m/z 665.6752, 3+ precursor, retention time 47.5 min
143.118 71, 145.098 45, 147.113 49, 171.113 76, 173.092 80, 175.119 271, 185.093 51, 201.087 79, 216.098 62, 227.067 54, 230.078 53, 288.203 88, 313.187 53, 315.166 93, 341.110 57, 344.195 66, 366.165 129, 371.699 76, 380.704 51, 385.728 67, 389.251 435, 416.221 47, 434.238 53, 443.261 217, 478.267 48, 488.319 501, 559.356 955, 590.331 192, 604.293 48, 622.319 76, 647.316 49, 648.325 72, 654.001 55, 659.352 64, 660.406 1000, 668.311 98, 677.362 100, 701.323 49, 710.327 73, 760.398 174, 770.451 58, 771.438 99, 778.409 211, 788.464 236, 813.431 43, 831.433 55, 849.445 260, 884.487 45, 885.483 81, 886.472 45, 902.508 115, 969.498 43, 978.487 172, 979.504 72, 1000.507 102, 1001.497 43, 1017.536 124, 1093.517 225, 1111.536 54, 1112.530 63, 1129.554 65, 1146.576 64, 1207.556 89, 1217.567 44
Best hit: KSQVFSTAEDNQTAVTIR
Confidence: 99%
Lower-ranked matches: none in contention
Modified residues: none
Elemental formula: C84H139N25O31
Mass error: -1.6 ppm
Matched intensity: 84%
Backbone bonds with an ion: 15 of 17
Source protein: Chaperone protein DnaK (dnaK, A0ABX6EHL0)
Residues: 417-434
Assigned peaks:
143.118 71 int AV-CO, 145.098 45 int TA-CO, 147.113 49 n/a, 171.113 76 int AV, 173.092 80 int TA, 175.119 271 y1, 185.093 51 n/a, 201.087 79 int AE, 216.098 62 int SQ, 227.067 54 n/a, 230.078 53 int DN, 288.203 88 y2, 313.187 53 n/a, 315.166 93 int SQV, 341.110 57 n/a, 344.195 66 b3, 366.165 129 n/a, 371.699 76 n/a, 380.704 51 b7-H2O 2+, 385.728 67 y7-H2O 2+, 389.251 435 y3, 416.221 47 b8-H2O 2+, 434.238 53 n/a, 443.261 217 b4, 478.267 48 n/a, 488.319 501 y4, 559.356 955 y5, 590.331 192 b5, 604.293 48 n/a, 622.319 76 n/a, 647.316 49 n/a, 648.325 72 n/a, 654.001 55 n/a, 659.352 64 b6-H2O, 660.406 1000 y6, 668.311 98 b12 2+, 677.362 100 b6, 701.323 49 n/a, 710.327 73 b13-NH3 2+, 760.398 174 b7-H2O, 770.451 58 y7-H2O, 771.438 99 y7-NH3, 778.409 211 b7, 788.464 236 y7, 813.431 43 n/a, 831.433 55 b8-H2O, 849.445 260 b8, 884.487 45 y8-H2O, 885.483 81 y8-NH3, 886.472 45 n/a, 902.508 115 y8, 969.498 43 n/a, 978.487 172 b9, 979.504 72 n/a, 1000.507 102 y9-NH3, 1001.497 43 n/a, 1017.536 124 y9, 1093.517 225 b10, 1111.536 54 n/a, 1112.530 63 n/a, 1129.554 65 y10-NH3, 1146.576 64 y10, 1207.556 89 b11, 1217.567 44 n/a

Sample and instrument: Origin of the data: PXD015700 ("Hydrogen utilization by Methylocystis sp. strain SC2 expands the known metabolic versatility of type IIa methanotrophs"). The biological material was derived from Methylocystis hydrogenophila. The sample: strain: SC2; material: cells. For digestion, trypsin was used. MS instrument: Q Exactive.